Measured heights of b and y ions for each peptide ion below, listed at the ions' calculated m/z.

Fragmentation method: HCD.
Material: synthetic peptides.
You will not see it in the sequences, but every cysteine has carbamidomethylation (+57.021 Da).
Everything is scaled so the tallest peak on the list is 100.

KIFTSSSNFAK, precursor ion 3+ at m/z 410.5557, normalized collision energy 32
147.1128 100 y1
183.1128 6 y3++
218.1499 65 y2
240.1343 6 y4++
242.1863 20 b2
327.1663 4 y6++
365.2183 56 y3
389.2547 31 b3
479.2613 47 y4
490.3024 21 b4
542.2771 4 b10++
566.2933 76 y5
577.3344 8 b5
653.3253 54 y6
740.3574 15 y7
751.3985 7 b7

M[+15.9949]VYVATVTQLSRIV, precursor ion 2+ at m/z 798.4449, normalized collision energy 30
231.1703 3 y2
247.1111 73 b2
387.2714 7 y3
410.1744 100 b3
474.3035 18 y4
509.2428 22 b4
580.2800 8 b5
587.3875 10 y5
683.3634 3 b12++
715.4461 12 y6
816.4938 45 y7
915.5622 22 y8
1016.6099 47 y9
1087.6470 79 y10
1186.7155 42 y11
1349.7787 42 y12
1365.7195 2 b12
1448.8472 1 y13

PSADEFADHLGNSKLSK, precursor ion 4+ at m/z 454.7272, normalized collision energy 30
147.1128 28 y1
185.0921 31 b2
234.1448 47 y2
256.1292 8 b3
281.6816 8 y5++
328.5259 23 y9+++
338.7030 2 y6++
347.2289 46 y3
366.8683 13 y10+++
367.2138 12 y7++
371.1561 52 b4
390.5473 13 y11+++
423.7558 19 y8++
439.5701 12 y12+++
475.3239 8 y4
485.6987 12 b9++
492.2853 51 y9++
500.1987 56 b5
520.9266 5 y14+++
528.2547 4 b15+++
544.6057 8 y15+++
549.7988 37 y10++
557.2654 5 b16+++
562.3559 6 y5
570.7515 5 b11++
573.6163 6 y16+++
585.3173 82 y11++
627.7729 8 b12++
647.2672 13 b6
658.8515 72 y12++
671.2889 5 b13++
676.3988 5 y6
718.3043 3 b7
723.3728 37 y13++
733.4203 49 y7
735.3364 4 b14++
780.8863 100 y14++
816.4048 17 y15++
833.3312 10 b8
846.5043 23 y8
983.5632 6 y9
1098.5902 4 y10

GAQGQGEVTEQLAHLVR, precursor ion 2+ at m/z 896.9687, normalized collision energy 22
129.0659 6 b2
175.1190 64 y1
257.1244 17 b3
274.1874 37 y2
314.1459 25 b4
387.2714 59 y3
442.2045 33 b5
499.2259 11 b6
524.3303 98 y4
595.3674 68 y5
628.2686 24 b7
676.3701 15 y12++
708.4515 27 y6
727.3369 39 b8
740.3994 24 y13++
768.9101 100 y14++
828.3846 16 b9
832.9394 76 y15++
836.5101 39 y7
868.4579 21 y16++
957.4272 21 b10
965.5527 32 y8
1066.6003 94 y9
1085.4858 9 b11
1165.6688 51 y10
1198.5698 16 b12
1269.6069 30 b13
1294.7114 16 y11
1351.7328 70 y12
1406.6659 27 b14
1479.7914 5 y13
1519.7500 15 b15
1536.8129 16 y14
1618.8184 34 b16

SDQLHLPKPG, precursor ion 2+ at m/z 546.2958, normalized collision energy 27
173.0921 100 y2
203.0663 4 b2
301.1870 6 y3
324.6950 5 y6++
331.1248 18 b3
381.2371 3 y7++
398.2398 36 y4
444.2089 6 b4
445.2664 13 y8++
460.2534 5 b8++
502.7798 5 y9++
508.7798 10 b9++
511.3239 21 y5
581.2678 36 b5
648.3828 18 y6
694.3519 84 b6
761.4669 8 y7
791.4046 6 b7
889.5254 2 y8
919.4996 28 b8

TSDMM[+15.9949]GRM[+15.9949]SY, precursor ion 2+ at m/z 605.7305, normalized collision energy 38
182.0812 33 y1
189.0870 55 b2
269.1132 15 y2
304.1139 100 b3
388.6569 2 y6++
398.1598 3 b7++
416.1486 3 y3
435.1544 7 b4
454.1772 11 y7++
555.2067 3 y9++
572.2497 8 y4
629.2712 92 y5
776.3066 51 y6
795.3124 13 b7
907.3470 25 y7
942.3478 3 b8
1022.3740 22 y8
1109.4060 7 y9

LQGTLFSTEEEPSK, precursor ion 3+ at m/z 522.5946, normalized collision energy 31
147.1128 12 y1
234.1448 11 y2
242.1499 29 b2
331.1976 100 y3
410.1902 9 y7++
453.7062 3 y8++
460.2402 18 y4
513.3031 15 b5
589.2828 55 y5
660.3715 16 b6
718.3254 71 y6
819.3730 49 y7
906.4051 55 y8
1053.4735 5 y9

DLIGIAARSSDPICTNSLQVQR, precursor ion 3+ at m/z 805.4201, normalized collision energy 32
175.1190 22 y1
229.1183 65 b2
303.1775 15 y2
342.2024 17 b3
399.2238 34 b4
402.2459 15 y3
512.3079 7 b5
530.3045 24 y4
583.3450 2 b6
598.8171 5 b12++
643.3886 21 y5
658.3430 10 y11++
730.4206 31 y6
759.3725 12 y13++
844.4636 32 y7
880.9390 4 y15++
916.4576 19 y16++
942.9778 5 b18++
945.5112 44 y8
951.9761 54 y17++
984.5472 5 b10
1008.5182 14 y18++
1037.0289 100 y19++
1093.5709 29 y20++
1099.5742 65 b11
1105.5419 63 y9
1196.6270 6 b12
1218.6260 4 y10
1309.7111 18 b13
1315.6787 41 y11
1430.7057 3 y12

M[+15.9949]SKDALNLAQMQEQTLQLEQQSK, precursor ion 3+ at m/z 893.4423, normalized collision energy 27
147.1128 17 y1
234.1448 41 y2
235.0747 6 b2
362.2034 34 y3
388.6840 21 b7++
445.2260 62 b8++
480.7446 54 b9++
490.2620 58 y4
544.7739 47 b10++
549.2337 13 b5
601.8224 7 y10++
610.2941 22 b11++
619.3046 92 y5
662.3178 29 b6
674.3234 8 b12++
732.3887 99 y6
738.8447 23 b13++
776.3607 61 b7
795.8932 9 y13++
802.8740 10 b14++
853.3978 22 b15++
860.4472 100 y7
889.4448 46 b8
909.9399 11 b16++
960.4819 65 b9
973.5313 63 y8
973.9692 22 b17++
1074.5790 64 y9
1088.5405 40 b10
1202.6376 38 y10
1219.5809 19 b11
1331.6802 46 y11
1347.6395 12 b12
1459.7388 33 y12
1476.6821 9 b13
1590.7792 15 y13

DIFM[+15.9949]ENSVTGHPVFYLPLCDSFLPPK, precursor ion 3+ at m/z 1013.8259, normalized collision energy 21
229.1183 33 b2
341.2183 78 y3
376.1867 22 b3
523.2221 13 b4
587.3022 51 y10++
601.3708 7 y5
652.2647 14 b5
803.4298 7 y7
877.3981 20 b15++
933.9402 26 b16++
963.4604 11 y8
1044.5348 16 y18++
1173.5973 100 y10
1194.6064 12 y21++
1259.1278 9 y22++
1286.6813 17 y11
1332.6455 11 y23++
1449.7446 8 y12